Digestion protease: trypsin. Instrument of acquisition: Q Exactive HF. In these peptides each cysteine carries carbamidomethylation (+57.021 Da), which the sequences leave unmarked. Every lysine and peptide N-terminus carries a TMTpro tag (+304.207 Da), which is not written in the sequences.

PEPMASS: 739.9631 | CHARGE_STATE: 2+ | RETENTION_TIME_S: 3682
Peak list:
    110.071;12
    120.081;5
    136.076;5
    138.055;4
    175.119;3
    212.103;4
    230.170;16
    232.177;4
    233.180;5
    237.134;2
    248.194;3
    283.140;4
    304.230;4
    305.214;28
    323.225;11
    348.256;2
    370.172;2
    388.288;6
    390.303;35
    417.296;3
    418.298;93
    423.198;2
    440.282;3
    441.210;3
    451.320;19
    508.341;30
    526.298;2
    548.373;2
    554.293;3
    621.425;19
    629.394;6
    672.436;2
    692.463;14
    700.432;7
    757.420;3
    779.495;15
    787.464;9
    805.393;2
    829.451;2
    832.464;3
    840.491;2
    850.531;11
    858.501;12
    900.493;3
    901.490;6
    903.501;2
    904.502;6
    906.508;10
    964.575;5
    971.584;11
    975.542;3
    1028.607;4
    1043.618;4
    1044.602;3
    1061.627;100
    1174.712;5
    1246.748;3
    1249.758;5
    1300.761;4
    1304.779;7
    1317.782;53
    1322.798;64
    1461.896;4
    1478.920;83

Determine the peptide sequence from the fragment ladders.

The precursor ion (m/z 739.9631, charge 2+) has a neutral mass of 1477.912 Da.

Starting from water plus a proton (19.018), the y series reads from the C-terminus:
y1 451.320: +432.302 = K(+304.21)
y2 508.341: +57.021 = G
y3 621.425: +113.084 = L/I
y4 692.463: +71.038 = A
y5 779.495: +87.032 = S
y6 850.531: +71.036 = A
y7 964.575: +114.044 = N
y8 1061.627: +97.052 = P
From the final y ion to the full peptide (MH+): 417.29 = L/I with the terminal +304.21

For the b series, read from the N-terminus and start from a proton (1.007):
b1 418.298: +417.291 = L/I with the terminal +304.21
b3 629.394: +211.096 = tentatively N + P, order unknown
b4 700.432: +71.038 = A
b5 787.464: +87.032 = S
b6 858.501: +71.037 = A
b7 971.584: +113.083 = L/I
b8 1028.607: +57.023 = G
Gap from the last b ion to MH+ - H2O: 432.30 = K(+304.21)

Answer: the peptide is LPNASALGK, with calculated mass 1477.911 Da. Telling L from I takes more than these masses.

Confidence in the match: high
Assigned peaks: internal-PN (212.103); internal-PNA (283.140); whole tag (305.214); internal-PNAS (370.172); a1 (390.303); b1 (418.298); internal-PNASA (441.210); y1 (451.320); y2 (508.341); internal-PNASAL (554.293); y3 (621.425); b3 (629.394); a4 (672.436); y4 (692.463); b4 (700.432); y5 (779.495); b5 (787.464); b6-18 (840.491); y6 (850.531); b6 (858.501); y7 (964.575); b7 (971.584); b8 (1028.607); y8-18 (1043.618); y8-17 (1044.602); y8 (1061.627); p (1478.920)